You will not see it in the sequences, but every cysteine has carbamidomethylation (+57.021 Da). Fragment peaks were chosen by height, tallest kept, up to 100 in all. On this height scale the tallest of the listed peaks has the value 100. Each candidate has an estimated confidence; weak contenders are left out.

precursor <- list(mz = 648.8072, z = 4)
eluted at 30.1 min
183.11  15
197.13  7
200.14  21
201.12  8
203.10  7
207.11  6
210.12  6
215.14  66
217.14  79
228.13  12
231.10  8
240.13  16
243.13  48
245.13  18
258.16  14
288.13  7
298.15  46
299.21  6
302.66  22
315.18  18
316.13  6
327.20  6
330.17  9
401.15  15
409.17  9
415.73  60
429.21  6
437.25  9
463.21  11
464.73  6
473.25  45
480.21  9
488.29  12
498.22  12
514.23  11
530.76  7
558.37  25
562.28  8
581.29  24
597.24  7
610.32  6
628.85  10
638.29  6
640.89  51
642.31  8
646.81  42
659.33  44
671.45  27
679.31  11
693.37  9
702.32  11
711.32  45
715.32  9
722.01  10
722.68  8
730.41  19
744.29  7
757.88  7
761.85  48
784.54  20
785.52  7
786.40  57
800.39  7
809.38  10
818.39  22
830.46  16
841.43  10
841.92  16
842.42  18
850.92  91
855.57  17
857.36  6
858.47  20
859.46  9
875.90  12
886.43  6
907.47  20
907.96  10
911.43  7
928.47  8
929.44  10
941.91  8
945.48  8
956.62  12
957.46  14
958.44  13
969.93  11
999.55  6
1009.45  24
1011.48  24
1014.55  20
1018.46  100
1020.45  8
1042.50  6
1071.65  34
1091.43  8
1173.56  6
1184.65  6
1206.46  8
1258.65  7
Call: IEWKPGMDLTEMTDN(deam)GREGQKR
Assignment confidence: 0.99
Mods: deamidation on N15 | Elemental formula: C108H174N32O38S2 | Intensity explained: 41% | Bonds covered: 14 of 21 | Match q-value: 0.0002 | Source protein: Phosphatase 2a inhibitor i2pp2a (EmuJ_000465500, A0A068XZ08) | Location: 191-212 | Species: Echinococcus multilocularis | Measured neutral mass: 2591.200 Da
Explained peaks: {"1018.46": "y18^2+", "215.14": "a2", "415.73": "y7^2+", "761.85": "y13^2+", "243.13": "b2", "473.25": "y8^2+", "711.32": "y12^2+", "646.81": "y11^2+", "1009.45": "y18-H2O^2+", "581.29": "y10^2+", "818.39": "y14^2+", "842.42": "b7", "830.46": "y7", "401.15": "internal-PGMD", "957.46": "b8", "875.90": "y15^2+", "488.29": "y4", "702.32": "b18^3+", "679.31": "y18^3+", "969.93": "y17^2+", "514.23": "internal-PGMDL", "722.01": "y19^3+", "809.38": "y14-H2O^2+", "693.37": "b6-H2O", "330.17": "internal-DLT", "928.47": "y8-NH3", "642.31": "b11-NH3^2+", "945.48": "y8", "530.76": "y9^2+", "1042.50": "y9-H2O", "638.29": "y11-NH3^2+", "464.73": "y8-NH3^2+", "429.21": "b3"}

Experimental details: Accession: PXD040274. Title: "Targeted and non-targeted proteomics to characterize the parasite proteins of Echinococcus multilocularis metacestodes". The origin of the sample is Echinococcus multilocularis. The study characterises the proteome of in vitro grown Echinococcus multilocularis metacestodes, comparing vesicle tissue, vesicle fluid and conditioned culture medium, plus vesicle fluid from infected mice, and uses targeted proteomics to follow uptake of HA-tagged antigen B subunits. Digestion was done with trypsin. Fragmentation was done with HCD.